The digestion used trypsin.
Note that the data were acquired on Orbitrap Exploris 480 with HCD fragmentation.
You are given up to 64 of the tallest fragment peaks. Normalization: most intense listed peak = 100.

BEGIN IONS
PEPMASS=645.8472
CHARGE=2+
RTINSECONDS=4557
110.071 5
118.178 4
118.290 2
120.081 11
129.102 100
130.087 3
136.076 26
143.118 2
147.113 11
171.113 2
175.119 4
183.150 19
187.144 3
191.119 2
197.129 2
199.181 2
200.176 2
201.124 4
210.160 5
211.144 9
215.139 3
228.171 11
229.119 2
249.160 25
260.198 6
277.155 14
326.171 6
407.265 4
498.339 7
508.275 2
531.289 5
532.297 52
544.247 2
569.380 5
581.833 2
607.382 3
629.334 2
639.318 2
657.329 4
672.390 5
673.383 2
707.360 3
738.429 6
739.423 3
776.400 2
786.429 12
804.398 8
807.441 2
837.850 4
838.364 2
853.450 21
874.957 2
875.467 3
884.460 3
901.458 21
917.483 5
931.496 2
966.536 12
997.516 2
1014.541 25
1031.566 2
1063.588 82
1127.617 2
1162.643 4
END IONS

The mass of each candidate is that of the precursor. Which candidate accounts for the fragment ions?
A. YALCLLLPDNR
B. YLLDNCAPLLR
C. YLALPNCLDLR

Which one? B, YLLDNCAPLLR. How many b and y ions does each candidate match? 2 for A, 9 for B and 4 for C.

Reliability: confident
Labelled peaks: imm(Y) = 136.08; y1+ = 175.12; a2+ = 249.16; b2+ = 277.16; y4+ = 498.34; y5+ = 569.38; y6+ = 672.39; y7+ = 786.43; y8+ = 901.46; y9-NH3+ = 997.52; y9+ = 1014.54; y10+ = 1127.62